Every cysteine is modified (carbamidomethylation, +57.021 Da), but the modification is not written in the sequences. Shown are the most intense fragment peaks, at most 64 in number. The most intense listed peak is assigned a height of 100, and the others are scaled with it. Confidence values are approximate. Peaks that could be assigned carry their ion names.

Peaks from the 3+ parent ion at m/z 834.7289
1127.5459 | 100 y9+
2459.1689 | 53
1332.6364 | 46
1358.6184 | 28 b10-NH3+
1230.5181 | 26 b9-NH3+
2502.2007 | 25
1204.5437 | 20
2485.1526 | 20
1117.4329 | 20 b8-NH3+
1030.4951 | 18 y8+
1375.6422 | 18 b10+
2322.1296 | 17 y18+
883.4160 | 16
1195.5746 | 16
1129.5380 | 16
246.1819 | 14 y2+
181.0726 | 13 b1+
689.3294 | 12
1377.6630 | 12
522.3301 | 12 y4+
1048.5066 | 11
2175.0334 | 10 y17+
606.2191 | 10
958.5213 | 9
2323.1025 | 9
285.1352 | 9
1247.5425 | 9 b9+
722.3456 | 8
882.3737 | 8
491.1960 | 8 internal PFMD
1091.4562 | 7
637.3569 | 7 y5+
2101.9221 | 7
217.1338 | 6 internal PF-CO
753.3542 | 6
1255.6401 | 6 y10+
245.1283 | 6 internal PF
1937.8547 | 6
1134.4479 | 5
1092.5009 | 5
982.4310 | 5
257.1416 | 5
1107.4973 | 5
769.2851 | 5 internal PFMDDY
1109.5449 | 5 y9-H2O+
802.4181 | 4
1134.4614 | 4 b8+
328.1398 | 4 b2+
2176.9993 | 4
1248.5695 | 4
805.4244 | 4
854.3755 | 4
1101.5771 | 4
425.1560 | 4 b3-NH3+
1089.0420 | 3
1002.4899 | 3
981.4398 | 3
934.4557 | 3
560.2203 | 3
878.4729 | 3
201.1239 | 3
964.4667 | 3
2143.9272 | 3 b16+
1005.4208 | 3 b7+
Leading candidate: [Carbamyl]-HFNEYRDELKPFMDDYLVK [high]
Molecular formula: C114H164N28O34S | Calculated mass: 2501.1685 Da

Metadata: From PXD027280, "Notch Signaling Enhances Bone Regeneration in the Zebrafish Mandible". Sample origin: Danio rerio. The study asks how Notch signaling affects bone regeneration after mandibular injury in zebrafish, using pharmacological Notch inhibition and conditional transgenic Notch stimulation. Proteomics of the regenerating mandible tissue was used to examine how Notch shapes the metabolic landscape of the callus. The sample: material: regenerating mandible tissue. The enzyme used for digestion was trypsin. Source instrument: Q Exactive HF. These are deconvoluted peaks, so an ion of higher charge, the precursor included, can appear at its 1+ m/z.